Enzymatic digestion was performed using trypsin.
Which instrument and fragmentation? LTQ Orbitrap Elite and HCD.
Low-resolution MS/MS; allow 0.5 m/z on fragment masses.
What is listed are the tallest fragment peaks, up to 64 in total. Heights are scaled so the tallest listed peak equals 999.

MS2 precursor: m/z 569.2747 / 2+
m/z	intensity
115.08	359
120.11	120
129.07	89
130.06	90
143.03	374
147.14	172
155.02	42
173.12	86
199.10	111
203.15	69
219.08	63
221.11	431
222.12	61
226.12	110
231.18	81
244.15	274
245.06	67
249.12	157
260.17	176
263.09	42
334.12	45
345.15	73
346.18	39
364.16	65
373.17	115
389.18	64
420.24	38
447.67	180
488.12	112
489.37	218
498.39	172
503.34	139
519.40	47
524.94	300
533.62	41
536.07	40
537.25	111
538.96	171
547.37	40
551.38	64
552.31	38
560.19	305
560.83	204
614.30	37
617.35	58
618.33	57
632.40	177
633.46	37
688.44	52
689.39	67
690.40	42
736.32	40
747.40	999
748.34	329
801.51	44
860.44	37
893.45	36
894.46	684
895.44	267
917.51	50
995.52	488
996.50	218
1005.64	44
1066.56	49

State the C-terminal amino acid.
Lysine (K)

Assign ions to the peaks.
y1 = 147.14; y2 = 260.17; y3 = 389.18; y4 = 503.34; y5 = 632.40; y6 = 747.40; y7 = 894.46; y7++ = 447.67; y8 = 995.52; y8++ = 498.39; y9 = 1066.56; b2 = 143.03; b3 = 244.15; y1-H2O = 129.07; y1-NH3 = 130.06; y5-H2O = 614.30; y8-H2O++ = 489.37; y9-H2O++ = 524.94; b3-H2O = 226.12; b4-H2O = 373.17; b6-H2O = 617.35; b8-H2O = 860.44; a2 = 115.08; p-H2O++ = 560.19; immonium F = 120.11; y5 13C = 633.46; y6 13C = 748.34; y7 13C = 895.44; y8 13C = 996.50

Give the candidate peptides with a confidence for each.
AATFDENEIK
Confidence: near certain, 99%

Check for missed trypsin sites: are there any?
No missed sites.

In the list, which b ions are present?
b2 and b3.